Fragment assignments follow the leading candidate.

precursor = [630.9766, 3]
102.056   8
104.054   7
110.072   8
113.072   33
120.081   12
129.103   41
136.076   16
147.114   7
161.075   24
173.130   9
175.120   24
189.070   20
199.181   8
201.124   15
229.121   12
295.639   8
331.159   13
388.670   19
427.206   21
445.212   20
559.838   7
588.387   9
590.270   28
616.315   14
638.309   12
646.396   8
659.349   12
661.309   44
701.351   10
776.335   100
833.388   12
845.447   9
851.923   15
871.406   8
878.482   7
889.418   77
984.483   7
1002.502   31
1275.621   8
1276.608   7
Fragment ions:
y1+ +R	175.12
y3+ +HN(deam)	427.21
y4+ +Y	590.27
y4++	295.64
y5+ +A	661.31
y5++	331.16
y6+ +D	776.34
y6++	388.67
y11+	1275.62
y11++	638.31
y15++	851.92
b2+ +GM	189.07
b6+	616.32
b9+ +SGE	889.42
b9++	445.21
b10+ +L	1002.50
b9-H2O+	871.41
b10-H2O+	984.48
a2+	161.08
LS-CO internal	173.13
LS internal	201.12
LD internal	229.12
imm. E	102.06
imm. M	104.05
imm. H	110.07
imm. Y	136.08
Ranked matches:
#1 GMADKLSGELLDAYHN(deam)R: 0.98
Mods: deamidation on N16; Chemical formula: C80H127N23O28S; Calculated monoisotopic mass: 1889.8942 Da; Precursor error: +7.3 ppm; Matched intensity: 76%; Measured neutral mass: 1889.908 Da

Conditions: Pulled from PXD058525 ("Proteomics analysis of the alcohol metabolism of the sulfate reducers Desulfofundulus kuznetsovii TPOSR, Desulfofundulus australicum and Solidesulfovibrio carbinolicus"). Protease for the digest: trypsin. Spectra from Orbitrap Exploris 480, fragmentation method HCD.